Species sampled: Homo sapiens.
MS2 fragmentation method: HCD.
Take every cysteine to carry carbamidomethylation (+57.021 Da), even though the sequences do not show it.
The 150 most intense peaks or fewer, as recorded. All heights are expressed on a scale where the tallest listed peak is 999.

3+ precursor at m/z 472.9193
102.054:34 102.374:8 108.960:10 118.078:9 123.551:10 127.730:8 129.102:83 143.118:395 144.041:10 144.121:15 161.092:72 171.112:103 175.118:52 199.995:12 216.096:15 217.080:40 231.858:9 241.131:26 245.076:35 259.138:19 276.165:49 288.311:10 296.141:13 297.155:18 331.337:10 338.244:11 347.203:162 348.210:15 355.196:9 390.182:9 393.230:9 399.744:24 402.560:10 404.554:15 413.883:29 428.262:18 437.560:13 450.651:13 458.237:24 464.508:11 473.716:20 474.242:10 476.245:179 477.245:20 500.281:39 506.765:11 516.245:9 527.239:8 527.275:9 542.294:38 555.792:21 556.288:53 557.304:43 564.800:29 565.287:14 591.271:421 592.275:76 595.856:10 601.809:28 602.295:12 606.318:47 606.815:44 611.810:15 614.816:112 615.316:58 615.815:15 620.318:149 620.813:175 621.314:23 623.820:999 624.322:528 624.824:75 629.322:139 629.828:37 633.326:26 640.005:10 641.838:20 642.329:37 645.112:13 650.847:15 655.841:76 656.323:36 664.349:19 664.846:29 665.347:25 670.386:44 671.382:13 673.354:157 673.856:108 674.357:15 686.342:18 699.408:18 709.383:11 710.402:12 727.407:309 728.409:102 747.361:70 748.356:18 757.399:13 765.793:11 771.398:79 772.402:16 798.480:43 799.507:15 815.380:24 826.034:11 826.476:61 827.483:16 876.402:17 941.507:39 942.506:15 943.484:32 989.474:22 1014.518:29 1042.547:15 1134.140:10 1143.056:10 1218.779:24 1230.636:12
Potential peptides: {"AVTRLEGVDEATR": "99%"}
Mods: none
Elemental formula: C58H101N19O22
Monoisotopic mass: 1415.7369 Da
Precursor error: -0.6 ppm
Bonds covered: 11 of 12
Source protein: NADPH:adrenodoxin oxidoreductase, mitochondrial (FDXR, P22570)
Observed mass: 1415.736 Da
Fragment annotation: 102.054 is immonium E, 143.118 is a2, 144.121 is a2 isotope, 171.112 is b2, 175.118 is y1, 217.080 is int. DE-CO, 245.076 is int. DE, 259.138 is y2-NH3, 276.165 is y2, 296.141 is y5++, 347.203 is y3, 348.210 is y3 isotope, 428.262 is b4, 458.237 is y4-H2O, 476.245 is y4, 477.245 is y4 isotope, 500.281 is int. TRLE, 591.271 is y5, 592.275 is y5 isotope, 614.816 is y11-H2O++, 615.316 is y11-H2O++ isotope, 615.815 is y11-H2O++ 2nd isotope, 623.820 is y11++, 624.322 is y11++ isotope, 624.824 is y11++ 2nd isotope, 664.349 is y12-H2O++, 664.846 is y12-NH3++, 665.347 is y12-NH3++ isotope, 670.386 is b6, 673.354 is y12++, 673.856 is y12++ isotope, 674.357 is y12++ 2nd isotope, 699.408 is a7, 727.407 is b7, 728.409 is b7 isotope, 747.361 is y7, 798.480 is a8, 826.476 is b8, 827.483 is b8 isotope, 876.402 is y8, 941.507 is b9, 942.506 is b9 isotope